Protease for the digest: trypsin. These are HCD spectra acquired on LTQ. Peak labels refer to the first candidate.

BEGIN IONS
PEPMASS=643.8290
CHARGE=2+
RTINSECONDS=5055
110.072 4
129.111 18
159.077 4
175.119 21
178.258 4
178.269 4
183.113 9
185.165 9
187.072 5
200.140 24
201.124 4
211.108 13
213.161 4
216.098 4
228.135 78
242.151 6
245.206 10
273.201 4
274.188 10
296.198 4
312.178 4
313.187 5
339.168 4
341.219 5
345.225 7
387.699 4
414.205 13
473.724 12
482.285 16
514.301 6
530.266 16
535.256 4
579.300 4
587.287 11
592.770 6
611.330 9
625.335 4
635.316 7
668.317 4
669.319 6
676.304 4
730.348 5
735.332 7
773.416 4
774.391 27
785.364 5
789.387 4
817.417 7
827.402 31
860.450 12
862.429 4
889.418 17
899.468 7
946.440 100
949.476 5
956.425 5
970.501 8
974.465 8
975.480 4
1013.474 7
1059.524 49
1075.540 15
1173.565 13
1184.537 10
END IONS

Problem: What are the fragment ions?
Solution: 175.119 [y1], 274.188 [y2], 345.225 [y3], 482.285 [y4], 611.330 [y5], 774.391 [y6], 387.699 [y6++], 889.418 [y7], 946.440 [y8], 473.724 [y8++], 1059.524 [y9], 530.266 [y9++], 1173.565 [y10], 587.287 [y10++], 228.135 [b2], 341.219 [b3], 1013.474 [b9], 211.108 [b2-NH3], 200.140 [a2], 635.316 [precursor-NH3++], 110.072 [imm. H]

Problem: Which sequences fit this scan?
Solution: INIGDYEHAVR (confident)

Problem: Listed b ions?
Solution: b2, b3 and b9.

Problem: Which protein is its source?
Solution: Vitamin B12-dependent ribonucleotide reductase (nrd, Q2K9D8), residues 506 to 516.

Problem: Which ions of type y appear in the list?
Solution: y1, y2, y3, y4, y5, y6, y7, y8, y9 and y10.

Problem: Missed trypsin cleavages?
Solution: Zero missed sites.